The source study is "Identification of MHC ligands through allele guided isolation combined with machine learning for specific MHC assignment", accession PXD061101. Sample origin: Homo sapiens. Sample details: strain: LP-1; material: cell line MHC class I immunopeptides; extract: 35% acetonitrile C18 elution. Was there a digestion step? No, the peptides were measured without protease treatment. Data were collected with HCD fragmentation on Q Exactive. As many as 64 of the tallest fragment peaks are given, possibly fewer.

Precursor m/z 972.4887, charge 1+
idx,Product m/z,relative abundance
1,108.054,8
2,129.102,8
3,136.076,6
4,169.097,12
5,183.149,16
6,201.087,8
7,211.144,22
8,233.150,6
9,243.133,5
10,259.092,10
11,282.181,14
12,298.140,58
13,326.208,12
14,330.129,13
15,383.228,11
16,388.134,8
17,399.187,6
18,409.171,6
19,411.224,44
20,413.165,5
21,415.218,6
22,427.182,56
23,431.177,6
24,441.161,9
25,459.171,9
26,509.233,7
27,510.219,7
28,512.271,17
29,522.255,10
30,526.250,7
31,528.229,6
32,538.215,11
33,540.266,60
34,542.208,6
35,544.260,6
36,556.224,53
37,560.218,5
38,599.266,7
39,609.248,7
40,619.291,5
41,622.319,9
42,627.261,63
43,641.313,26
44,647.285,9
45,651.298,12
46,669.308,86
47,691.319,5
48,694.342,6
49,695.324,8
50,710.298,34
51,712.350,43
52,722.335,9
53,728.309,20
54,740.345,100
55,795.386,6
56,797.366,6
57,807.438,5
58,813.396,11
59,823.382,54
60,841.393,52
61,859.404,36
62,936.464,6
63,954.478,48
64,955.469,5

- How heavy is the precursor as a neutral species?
  Neutral mass: 971.481 Da; formula: (m/z − 1.00728) × 1.

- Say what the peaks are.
  169.097 [internal PA], 183.149 [a2], 201.087 [internal AE], 211.144 [b2], 233.150 [y2], 259.092 [internal EE], 282.181 [b3], 298.140 [internal PAE], 330.129 [internal AEE], 383.228 [a4], 388.134 [internal EEE], 411.224 [b4], 415.218 [y4-H2O], 427.182 [internal PAEE], 431.177 [internal EEAT], 459.171 [internal AEEE], 512.271 [a5], 522.255 [b5-H2O], 540.266 [b5], 544.260 [y5-H2O], 556.224 [internal PAEEE], 627.261 [internal PAEEEA], 641.313 [a6], 651.298 [b6-H2O], 669.308 [b6], 691.319 [y6], 712.350 [a7], 722.335 [b7-H2O], 740.345 [b7], 813.396 [a8], 823.382 [b8-H2O], 841.393 [b8], 859.404 [y8], 954.478 [p-H2O], 955.469 [p-NH3]

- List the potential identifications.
  LPAEEEATL (99%)

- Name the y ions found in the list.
  y2, y6 and y8.

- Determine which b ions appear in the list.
  b2, b3, b4, b5, b6, b7 and b8.

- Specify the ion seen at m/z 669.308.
  The annotation at m/z 669.308 is b6, which stands for the first 6 residues (LPAEEE), charge 1+.

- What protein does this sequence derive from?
  Capping protein, Arp2/3 and myosin-I linker protein 2 (CARMIL2, Q6F5E8), residues 1180 to 1188.